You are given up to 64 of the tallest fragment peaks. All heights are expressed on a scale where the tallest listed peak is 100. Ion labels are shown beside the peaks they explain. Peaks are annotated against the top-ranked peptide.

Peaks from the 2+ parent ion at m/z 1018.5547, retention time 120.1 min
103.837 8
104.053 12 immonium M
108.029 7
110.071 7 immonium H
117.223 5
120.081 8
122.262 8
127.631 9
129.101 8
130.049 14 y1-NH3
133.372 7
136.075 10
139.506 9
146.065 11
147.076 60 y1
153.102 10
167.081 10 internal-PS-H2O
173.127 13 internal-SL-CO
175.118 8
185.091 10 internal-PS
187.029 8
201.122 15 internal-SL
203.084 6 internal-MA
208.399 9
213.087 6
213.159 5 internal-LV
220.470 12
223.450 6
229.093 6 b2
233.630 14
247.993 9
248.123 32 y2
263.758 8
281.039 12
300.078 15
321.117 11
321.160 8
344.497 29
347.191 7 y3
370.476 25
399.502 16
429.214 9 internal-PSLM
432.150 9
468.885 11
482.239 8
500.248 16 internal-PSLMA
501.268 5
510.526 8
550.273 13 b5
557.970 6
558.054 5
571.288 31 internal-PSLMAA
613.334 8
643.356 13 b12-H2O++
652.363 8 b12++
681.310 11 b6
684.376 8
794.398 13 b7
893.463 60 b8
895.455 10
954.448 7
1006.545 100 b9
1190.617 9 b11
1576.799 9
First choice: NNIAHMLVLPSLMAAIVTQ
Confidence: 0.99
PTMs: none
Formula: C90H154N24O25S2
Calculated monoisotopic mass: 2035.0958 Da
Precursor error: -0.5 ppm
Intensity explained: 55%
Termini: one end was not made by the enzyme
Order taken from the database: I3-H5, P10-S11, M13-I16

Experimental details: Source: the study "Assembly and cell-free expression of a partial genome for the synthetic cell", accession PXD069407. Sample conditions: material: cell-free expression reaction (PURE system); time: 16 h at 37 °C; extract: tryptic digest. Protease: trypsin. For these measurements the instrument was Q Exactive.